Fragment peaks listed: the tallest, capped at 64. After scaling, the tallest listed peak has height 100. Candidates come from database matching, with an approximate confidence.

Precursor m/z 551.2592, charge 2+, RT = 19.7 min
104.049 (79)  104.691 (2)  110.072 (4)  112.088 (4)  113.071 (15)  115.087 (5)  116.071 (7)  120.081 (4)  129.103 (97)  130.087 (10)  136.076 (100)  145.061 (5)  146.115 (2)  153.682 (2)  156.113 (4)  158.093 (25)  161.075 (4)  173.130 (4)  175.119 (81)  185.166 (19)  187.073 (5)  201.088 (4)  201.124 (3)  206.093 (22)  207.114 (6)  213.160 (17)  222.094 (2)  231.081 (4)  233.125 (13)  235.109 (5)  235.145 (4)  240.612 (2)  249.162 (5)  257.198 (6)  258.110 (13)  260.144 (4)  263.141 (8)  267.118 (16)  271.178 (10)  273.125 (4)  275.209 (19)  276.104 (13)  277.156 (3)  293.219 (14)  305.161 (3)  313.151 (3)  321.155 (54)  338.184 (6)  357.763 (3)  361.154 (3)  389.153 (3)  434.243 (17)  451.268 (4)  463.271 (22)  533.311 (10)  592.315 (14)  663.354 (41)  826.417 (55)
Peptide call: SGMYAEGMKK
Certainty: confident, 99%
Modified residues: none
Chemical formula: C46H76N12O15S2
Calculated mass: 1100.4995 Da
Mass error: +4.0 ppm
Matched intensity: 44%
Backbone bonds with an ion: 6 of 9
Protein: Lysine--tRNA ligase (lysS, A0AA87TFK7)
Order taken from the database: S1-G2, G7-M8
Explained peaks:
- 129.103: y1-H2O
- 130.087: y1-NH3
- 136.076: imm Y
- 145.061: b2
- 257.198: y2-H2O
- 258.110: int AEG
- 275.209: y2
- 276.104: b3
- 389.153: int AEGM
- 463.271: y4
- 592.315: y5
- 663.354: y6
- 826.417: y7

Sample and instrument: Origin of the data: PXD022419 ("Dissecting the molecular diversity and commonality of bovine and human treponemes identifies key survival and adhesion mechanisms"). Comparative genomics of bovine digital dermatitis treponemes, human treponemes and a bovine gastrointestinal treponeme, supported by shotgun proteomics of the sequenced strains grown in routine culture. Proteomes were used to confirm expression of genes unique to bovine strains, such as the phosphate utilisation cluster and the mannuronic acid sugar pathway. The sample was digested using trypsin. Mass spectrometer used: Q Exactive.